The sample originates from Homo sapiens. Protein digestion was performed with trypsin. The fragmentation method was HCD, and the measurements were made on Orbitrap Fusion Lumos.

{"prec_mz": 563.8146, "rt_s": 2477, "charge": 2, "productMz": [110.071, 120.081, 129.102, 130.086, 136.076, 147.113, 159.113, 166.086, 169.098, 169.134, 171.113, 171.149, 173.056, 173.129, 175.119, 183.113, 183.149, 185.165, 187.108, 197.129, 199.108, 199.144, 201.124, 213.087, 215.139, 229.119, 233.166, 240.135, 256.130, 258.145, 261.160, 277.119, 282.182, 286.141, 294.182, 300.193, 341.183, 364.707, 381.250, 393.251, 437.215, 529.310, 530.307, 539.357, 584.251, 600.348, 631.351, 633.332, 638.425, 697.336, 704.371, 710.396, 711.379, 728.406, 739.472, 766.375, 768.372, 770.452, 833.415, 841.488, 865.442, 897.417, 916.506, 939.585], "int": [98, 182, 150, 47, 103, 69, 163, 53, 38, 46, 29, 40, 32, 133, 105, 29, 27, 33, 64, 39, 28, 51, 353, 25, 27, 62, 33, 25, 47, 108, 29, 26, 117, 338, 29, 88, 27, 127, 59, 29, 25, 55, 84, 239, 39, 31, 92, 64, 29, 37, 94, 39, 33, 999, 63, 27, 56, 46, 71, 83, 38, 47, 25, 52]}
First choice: DGLLPTGLGQR [99%]
Modified residues: none
Precursor mass error: +0.4 ppm
Intensity explained: 39%
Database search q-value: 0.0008
Neutral mass: 1125.615 Da
Order not fixed by the main ion series: D1-G2, G7-Q10
Peak labels: 728.406 = y7, 286.141 = b3, 364.707 = y7(2+), 258.145 = a3, 175.119 = y1, 631.351 = y6, 530.307 = y5, 841.488 = y8, 381.250 = int(GLLP), 256.130 = int(PTG), 710.396 = y7-H2O, 711.379 = y7-NH3, 173.056 = b2